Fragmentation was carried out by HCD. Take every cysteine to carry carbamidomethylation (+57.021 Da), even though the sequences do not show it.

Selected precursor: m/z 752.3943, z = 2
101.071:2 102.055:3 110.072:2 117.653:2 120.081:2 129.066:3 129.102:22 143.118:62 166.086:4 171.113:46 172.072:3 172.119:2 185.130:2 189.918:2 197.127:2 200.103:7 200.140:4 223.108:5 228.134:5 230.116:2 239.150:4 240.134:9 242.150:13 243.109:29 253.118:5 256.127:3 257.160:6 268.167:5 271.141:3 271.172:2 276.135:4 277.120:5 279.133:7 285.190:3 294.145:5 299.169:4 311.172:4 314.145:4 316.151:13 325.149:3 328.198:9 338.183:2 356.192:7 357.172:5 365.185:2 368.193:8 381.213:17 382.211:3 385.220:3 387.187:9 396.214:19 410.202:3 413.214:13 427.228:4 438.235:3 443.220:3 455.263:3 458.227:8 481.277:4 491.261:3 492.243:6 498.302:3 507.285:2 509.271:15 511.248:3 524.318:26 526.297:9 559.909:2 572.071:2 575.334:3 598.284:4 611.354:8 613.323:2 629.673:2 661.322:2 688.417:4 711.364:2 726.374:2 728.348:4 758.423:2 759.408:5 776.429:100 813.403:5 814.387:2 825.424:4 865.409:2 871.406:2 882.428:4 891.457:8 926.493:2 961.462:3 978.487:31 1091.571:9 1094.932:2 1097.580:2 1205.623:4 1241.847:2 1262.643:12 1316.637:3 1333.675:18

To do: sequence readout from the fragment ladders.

A neutral mass of 1502.774 Da follows from the precursor at m/z 752.3943 with charge 2+.

y ions read from the C-terminal end; the starting point is water plus a proton (19.018):
y1 166.086: +147.068 = F
y2 253.118: +87.032 = S
y3 381.213: +128.095 = K
y4 509.271: +128.058 = Q
y 776.429: +267.158 = residues left unassigned
y 891.457: +115.028 = D
y 978.487: +87.030 = S
y 1091.571: +113.084 = L/I
y 1205.623: +114.052 = N
y 1262.643: +57.020 = G
y 1333.675: +71.032 = A
Subtract the last y ion from the whole peptide (MH+): 170.11 = a gap that may be A + V, or G + L/I (this step gives no order)

b series, N-terminal residue first, counted from a proton (1.007):
b2 171.113: +170.106 = a gap that may be A + V, or G + L/I (this step gives no order)
b3 242.150: +71.037 = A
b4 299.169: +57.019 = G
b5 413.214: +114.045 = N
b6 526.297: +113.083 = L/I
b 882.428: +356.131 = residues left unassigned

From b 882.428, y 776.429 and the neutral mass: 154.07 = a gap that may be G + P (this step gives no order)
From b 882.428, y 509.271 and the neutral mass: 113.09 = L/I

What the steps support is [170.106]AGNLSD[154.07]LQKSF; they leave the rest open. Each L may be isoleucine.

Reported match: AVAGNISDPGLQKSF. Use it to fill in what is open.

170.106 Da is AV, whose residues add up to 170.106.
154.07 Da is PG, whose residues add up to 154.074.
Whole peptide: calculated 1502.773 Da, measured 1502.774.

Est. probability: 99%
Matched peaks: 166.086 y1; 253.118 y2; 381.213 y3; 509.271 y4; 776.429 y7; 891.457 y8; 978.487 y9; 1091.571 y10; 1205.623 y11; 1262.643 y12; 1333.675 y13; 171.113 b2; 242.150 b3; 299.169 b4; 413.214 b5; 526.297 b6; 882.428 b10; 491.261 y4-H2O; 492.243 y4-NH3; 758.423 y7-H2O; 759.408 y7-NH3; 961.462 y9-NH3; 1316.637 y13-NH3; 865.409 b10-NH3; 143.118 a2; 385.220 a5; 498.302 a6; 129.066 AG internal; 172.072 GN internal; 200.140 NI-CO internal; 228.134 NI internal; 243.109 AGN internal; 257.160 QK internal; 268.167 PGL internal; 316.151 ISD internal; 356.192 AGNI internal; 524.318 PGLQK internal; 611.354 PGLQKS internal; 101.071 imm(Q); 120.081 imm(F)